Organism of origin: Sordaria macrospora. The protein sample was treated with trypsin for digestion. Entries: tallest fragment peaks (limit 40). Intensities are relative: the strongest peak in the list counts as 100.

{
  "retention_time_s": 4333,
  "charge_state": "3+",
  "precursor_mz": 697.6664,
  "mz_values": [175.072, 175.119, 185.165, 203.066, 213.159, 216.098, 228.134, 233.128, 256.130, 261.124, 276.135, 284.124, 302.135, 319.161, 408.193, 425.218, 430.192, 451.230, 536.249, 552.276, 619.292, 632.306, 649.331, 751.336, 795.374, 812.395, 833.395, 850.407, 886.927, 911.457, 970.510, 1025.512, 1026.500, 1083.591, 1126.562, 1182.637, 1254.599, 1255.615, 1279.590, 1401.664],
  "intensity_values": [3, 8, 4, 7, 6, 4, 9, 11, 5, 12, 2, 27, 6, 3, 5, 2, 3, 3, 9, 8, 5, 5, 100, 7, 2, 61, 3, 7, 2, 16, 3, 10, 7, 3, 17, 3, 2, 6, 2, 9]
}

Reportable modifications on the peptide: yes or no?
The answer is no.

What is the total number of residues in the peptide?
Peptide length = 17 residues.

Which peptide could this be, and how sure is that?
DSVQPYFQTNVYPTFER (99%)

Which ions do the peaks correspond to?
175.119 y1
451.230 y3
552.276 y4
649.331 y5
812.395 y6
911.457 y7
1025.512 y8
1126.562 y9
1254.599 y10
1401.664 y11
203.066 b2
302.135 b3
430.192 b4
1279.590 b11
632.306 y5-17
795.374 y6-17
619.292 y10-17^2+
886.927 y14-17^2+
284.124 b3-18
175.072 a2
216.098 int TN
228.134 int VQ
233.128 int PY-28
261.124 int PY
276.135 int FQ
408.193 int PYF
536.249 int QPYF
751.336 int PYFQTN

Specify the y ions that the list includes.
y1, y3, y4, y5, y6, y7, y8, y9, y10 and y11.

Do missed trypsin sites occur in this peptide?
No.

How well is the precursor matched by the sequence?
Calc. m/z 697.6654, error +1.4 ppm.

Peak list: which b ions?
b2, b3, b4 and b11.